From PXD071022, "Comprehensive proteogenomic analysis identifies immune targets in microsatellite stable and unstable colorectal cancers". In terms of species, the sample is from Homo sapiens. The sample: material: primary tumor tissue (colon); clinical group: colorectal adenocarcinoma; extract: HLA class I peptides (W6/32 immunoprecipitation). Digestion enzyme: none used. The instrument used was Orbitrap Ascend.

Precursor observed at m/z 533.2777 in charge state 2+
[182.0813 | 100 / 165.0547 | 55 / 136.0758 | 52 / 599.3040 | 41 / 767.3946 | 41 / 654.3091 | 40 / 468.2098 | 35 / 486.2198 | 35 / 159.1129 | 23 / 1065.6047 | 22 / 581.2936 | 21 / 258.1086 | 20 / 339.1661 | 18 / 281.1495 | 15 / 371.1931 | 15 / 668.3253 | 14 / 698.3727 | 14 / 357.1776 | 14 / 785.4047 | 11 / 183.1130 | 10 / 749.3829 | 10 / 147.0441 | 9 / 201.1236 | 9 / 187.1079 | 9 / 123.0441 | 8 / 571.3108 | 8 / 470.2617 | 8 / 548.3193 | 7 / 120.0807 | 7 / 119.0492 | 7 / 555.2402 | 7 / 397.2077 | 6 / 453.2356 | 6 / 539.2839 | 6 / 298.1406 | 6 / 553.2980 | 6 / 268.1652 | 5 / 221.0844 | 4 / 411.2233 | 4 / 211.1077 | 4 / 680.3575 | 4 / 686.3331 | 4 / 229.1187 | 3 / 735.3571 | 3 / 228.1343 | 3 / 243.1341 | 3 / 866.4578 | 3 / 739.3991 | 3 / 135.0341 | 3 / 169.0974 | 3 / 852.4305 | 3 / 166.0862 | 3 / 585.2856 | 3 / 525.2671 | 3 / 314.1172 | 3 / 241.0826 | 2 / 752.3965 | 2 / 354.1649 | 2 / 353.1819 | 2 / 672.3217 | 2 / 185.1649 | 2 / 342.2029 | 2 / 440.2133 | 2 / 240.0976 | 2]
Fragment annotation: 182.0813 y1, 281.1495 y2, 229.1187 b2, 357.1776 b3, 486.2198 b4, 599.3040 b5, 698.3727 b6, 785.4047 b7, 211.1077 b2-H2O, 339.1661 b3-H2O, 468.2098 b4-H2O, 581.2936 b5-H2O, 680.3575 b6-H2O, 767.3946 b7-H2O, 866.4578 b8-H2O, 201.1236 a2, 571.3108 a5, 159.1129 internal VS-CO, 169.0974 internal VS-H2O, 187.1079 internal VS, 228.1343 internal VQ, 240.0976 internal QE-H2O, 243.1341 internal EI, 258.1086 internal QE, 342.2029 internal EIV, 353.1819 internal QEI-H2O, 371.1931 internal QEI, 470.2617 internal VQEI, 136.0758 imm(Y)
Hits:
- EVQEIVSVY: high
Mods: none
Formula: C48H76N10O17
Error: +1.7 ppm
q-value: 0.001
From protein: Protein sel-1 homolog 3 (SEL1L3, Q68CR1)
Protein positions: 453-461